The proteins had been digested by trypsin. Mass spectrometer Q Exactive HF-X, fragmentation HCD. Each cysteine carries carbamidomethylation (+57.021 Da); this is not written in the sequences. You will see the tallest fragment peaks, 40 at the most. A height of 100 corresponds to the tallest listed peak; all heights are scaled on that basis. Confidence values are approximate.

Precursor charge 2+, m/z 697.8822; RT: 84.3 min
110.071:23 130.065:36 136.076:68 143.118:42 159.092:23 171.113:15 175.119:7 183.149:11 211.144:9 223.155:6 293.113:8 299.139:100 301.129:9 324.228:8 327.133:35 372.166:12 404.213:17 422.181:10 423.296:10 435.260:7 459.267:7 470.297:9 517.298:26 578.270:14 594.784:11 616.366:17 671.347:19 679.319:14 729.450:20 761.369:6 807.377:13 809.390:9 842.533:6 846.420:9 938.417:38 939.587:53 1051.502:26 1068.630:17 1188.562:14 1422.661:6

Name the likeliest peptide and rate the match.
YYEPILVIGAEK
P(correct): 99%

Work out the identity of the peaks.
y4	404.213
y5	517.298
y6	616.366
y7	729.450
y8	842.533
y9	939.587
y9(2+)	470.297
y10	1068.630
b2	327.133
a2	299.139
int. PI-CO	183.149
int. PI	211.144
int. YE	293.113
int. PIL	324.228
int. PILV	423.296
Imm-Y	136.076
Probably co-isolated: GLGASHQTGWTGLVAYHIMQTGVSCR (4+, m/z 697.59): b2 171.113, y1 175.119, y3 422.181, y5 578.270, y6 679.319, y7 807.377, b9 809.390, y8 938.417, y9 1051.502, y10 1188.562, y12 1422.661